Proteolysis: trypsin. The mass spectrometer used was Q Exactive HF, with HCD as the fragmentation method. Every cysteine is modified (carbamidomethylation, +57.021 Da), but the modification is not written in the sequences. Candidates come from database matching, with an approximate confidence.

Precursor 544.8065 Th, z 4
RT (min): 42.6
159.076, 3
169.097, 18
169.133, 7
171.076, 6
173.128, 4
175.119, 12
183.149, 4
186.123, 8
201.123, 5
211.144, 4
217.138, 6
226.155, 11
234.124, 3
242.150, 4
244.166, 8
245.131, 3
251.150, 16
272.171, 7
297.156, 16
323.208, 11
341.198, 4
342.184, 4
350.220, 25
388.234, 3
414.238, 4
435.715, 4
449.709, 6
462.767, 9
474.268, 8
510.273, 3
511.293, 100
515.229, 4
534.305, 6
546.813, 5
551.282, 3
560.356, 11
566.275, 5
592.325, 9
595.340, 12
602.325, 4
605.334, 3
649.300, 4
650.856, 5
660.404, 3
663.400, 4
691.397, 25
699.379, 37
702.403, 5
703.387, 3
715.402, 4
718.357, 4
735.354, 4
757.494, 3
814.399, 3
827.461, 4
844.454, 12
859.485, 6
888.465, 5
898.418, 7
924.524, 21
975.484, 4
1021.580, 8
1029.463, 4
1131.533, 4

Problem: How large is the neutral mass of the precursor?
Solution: Result 2175.197 Da; calc: (m/z − 1.00728) × 4.

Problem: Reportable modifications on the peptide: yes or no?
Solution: No reportable modification.

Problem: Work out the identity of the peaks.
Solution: 175.119 y1, 474.268 y4, 602.325 y5, 699.379 y6, 414.238 y7^2, 924.524 y8, 462.767 y8^2, 1021.580 y9, 511.293 y9^2, 341.198 y9^3, 546.813 y10^2, 595.340 y11^2, 251.150 b2, 350.220 b3, 560.356 b5, 691.397 b6, 859.485 b8, 650.856 y12-NH3^2, 663.400 a6, 169.097 internal-PA, 183.149 internal-PL-CO, 211.144 internal-PL, 217.138 internal-LM-CO, 226.155 internal-PK, 245.131 internal-LM, 297.156 internal-PAQ, 323.208 internal-PPK, 342.184 internal-PLM, 510.273 internal-PLMPA

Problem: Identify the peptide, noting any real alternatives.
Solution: LHVPLMPAQPAPPKPQPTTR
Match probability: 99%